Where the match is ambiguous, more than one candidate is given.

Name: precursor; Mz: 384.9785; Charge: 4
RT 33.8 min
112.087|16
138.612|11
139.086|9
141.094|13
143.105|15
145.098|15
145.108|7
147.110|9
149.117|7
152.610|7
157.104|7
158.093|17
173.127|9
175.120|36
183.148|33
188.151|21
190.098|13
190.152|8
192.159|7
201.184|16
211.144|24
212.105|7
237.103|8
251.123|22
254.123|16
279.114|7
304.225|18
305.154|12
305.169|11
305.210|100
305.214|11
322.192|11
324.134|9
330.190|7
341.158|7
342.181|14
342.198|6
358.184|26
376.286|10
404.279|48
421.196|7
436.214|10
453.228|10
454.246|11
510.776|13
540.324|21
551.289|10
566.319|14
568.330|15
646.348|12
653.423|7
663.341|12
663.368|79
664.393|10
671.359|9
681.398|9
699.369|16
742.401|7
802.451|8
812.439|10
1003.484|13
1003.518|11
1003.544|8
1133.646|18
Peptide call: (+304.21)-VLSNRPIMFR
Reliability: 0.99
Other contenders: -
PTMs: an iTRAQ 8-plex tag on the N-terminus; Chemical formula: C62[13C]7H117N20[15N]O16S; Intensity explained: 36%; Backbone bonds with an ion: 7 of 9; From protein: G3BP stress granule assembly factor 1 (G3BP1, A0ABI7ZPH9); Protein's organism: Felis catus; Precursor neutral mass: 1535.885 Da; Order taken from the database: S3-R5
Marked peaks:
m/z 112.09: imm. R-NH3
m/z 158.09: y1-NH3
m/z 175.12: y1
m/z 305.17: y2-NH3
m/z 305.21: intact tag
m/z 322.19: y2
m/z 358.18: internal SNR
m/z 376.29: a1
m/z 404.28: b1
m/z 453.23: y3
m/z 510.78: y8^2
m/z 566.32: y4
m/z 646.35: y5-NH3
m/z 663.37: y5
m/z 802.45: y6-NH3
m/z 1003.52: y8-NH3
m/z 1133.65: y9

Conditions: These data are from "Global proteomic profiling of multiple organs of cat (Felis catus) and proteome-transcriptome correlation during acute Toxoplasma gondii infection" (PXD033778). Sample source (organism): Felis catus. Conditions of this sample: time: 7 days post-infection. Protein digestion was performed with trypsin. Instrument | TripleTOF 5600.